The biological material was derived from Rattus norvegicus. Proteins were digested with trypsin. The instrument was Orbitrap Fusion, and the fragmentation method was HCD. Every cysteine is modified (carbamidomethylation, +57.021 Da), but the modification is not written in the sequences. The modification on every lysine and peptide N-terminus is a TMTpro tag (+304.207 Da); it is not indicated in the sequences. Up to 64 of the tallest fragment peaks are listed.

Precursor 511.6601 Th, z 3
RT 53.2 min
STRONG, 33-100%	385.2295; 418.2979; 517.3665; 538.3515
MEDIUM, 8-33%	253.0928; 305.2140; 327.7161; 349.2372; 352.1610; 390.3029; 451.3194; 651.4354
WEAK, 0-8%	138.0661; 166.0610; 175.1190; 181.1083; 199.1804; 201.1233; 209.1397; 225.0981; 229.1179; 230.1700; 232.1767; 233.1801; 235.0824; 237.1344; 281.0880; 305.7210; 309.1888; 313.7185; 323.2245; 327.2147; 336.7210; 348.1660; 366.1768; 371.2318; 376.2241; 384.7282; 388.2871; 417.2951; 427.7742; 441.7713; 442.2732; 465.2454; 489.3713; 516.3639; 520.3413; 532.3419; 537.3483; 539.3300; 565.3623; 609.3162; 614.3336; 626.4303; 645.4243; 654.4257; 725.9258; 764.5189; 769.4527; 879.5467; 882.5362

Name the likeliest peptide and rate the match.
* IVHDLISK	99%

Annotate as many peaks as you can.
451.32 [y1+]; 538.35 [y2+]; 651.44 [y3+]; 764.52 [y4+]; 879.55 [y5+]; 418.30 [b1+]; 517.37 [b2+]; 654.43 [b3+]; 327.72 [b3++]; 769.45 [b4+]; 385.23 [b4++]; 882.54 [b5+]; 441.77 [b5++]; 520.34 [y2-H2O+]; 376.22 [b4-H2O++]; 390.30 [a1+]; 489.37 [a2+]; 626.43 [a3+]; 201.12 [IS internal]; 209.14 [VH-CO internal]; 225.10 [HD-CO internal]; 229.12 [DL internal]; 237.13 [VH internal]; 253.09 [HD internal]; 352.16 [VHD internal]; 366.18 [HDL internal]; 465.25 [VHDL internal]; 305.21 [cleaved tag]

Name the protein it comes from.
MMS19 nucleotide excision repair protein (Mms19, M0R6T4), residues 197 to 204 (shared; other genes: 1).

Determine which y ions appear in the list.
y1, y2, y3, y4 and y5.

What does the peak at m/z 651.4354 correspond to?
Peak at m/z 651.4354, assigned y3+: the last 3 residues (ISK), charge 1+.